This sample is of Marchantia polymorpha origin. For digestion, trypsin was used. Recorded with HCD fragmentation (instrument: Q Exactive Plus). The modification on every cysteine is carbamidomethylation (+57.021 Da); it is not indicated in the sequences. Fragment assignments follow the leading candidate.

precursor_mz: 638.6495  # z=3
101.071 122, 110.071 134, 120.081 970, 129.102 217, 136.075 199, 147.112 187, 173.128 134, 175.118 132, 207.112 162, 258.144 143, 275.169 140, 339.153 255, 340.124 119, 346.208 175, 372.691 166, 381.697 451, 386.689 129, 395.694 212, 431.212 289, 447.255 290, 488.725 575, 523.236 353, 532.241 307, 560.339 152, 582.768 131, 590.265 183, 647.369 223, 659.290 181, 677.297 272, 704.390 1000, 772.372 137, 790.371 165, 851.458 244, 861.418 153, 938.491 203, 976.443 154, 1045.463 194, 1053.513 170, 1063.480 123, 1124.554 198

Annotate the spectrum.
{"147.11": "y1", "275.17": "y2", "346.21": "y3", "447.26": "y4", "560.34": "y5", "647.37": "y6", "704.39": "y7", "851.46": "y8", "938.49": "y9", "1053.51": "y10", "1124.55": "y11", "340.12": "b3", "590.27": "b5", "677.30": "b6", "339.15": "b6(2+)", "395.69": "b7(2+)", "861.42": "b8", "431.21": "b8(2+)", "976.44": "b9", "488.73": "b9(2+)", "1063.48": "b10", "532.24": "b10(2+)", "129.10": "y1-H2O", "258.14": "y2-NH3", "659.29": "b6-H2O", "772.37": "b7-H2O", "386.69": "b7-H2O(2+)", "1045.46": "b10-H2O", "523.24": "b10-H2O(2+)", "101.07": "Imm-Q", "110.07": "Imm-H", "120.08": "Imm-F"}

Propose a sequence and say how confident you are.
DSHLHSIADSFGSLTAQK
Estimated confidence: 99%

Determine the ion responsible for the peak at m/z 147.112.
That's y1 at m/z 147.112, in other words the last residue (K), charge 1+.

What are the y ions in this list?
y1, y2, y3, y4, y5, y6, y7, y8, y9, y10 and y11.

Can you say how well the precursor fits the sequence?
Since the calculated m/z is 638.6499, the error works out to -0.6 ppm.

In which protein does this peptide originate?
Pectinesterase (AXG93_1154s1860, A0A176WRJ2), residues 281 to 298.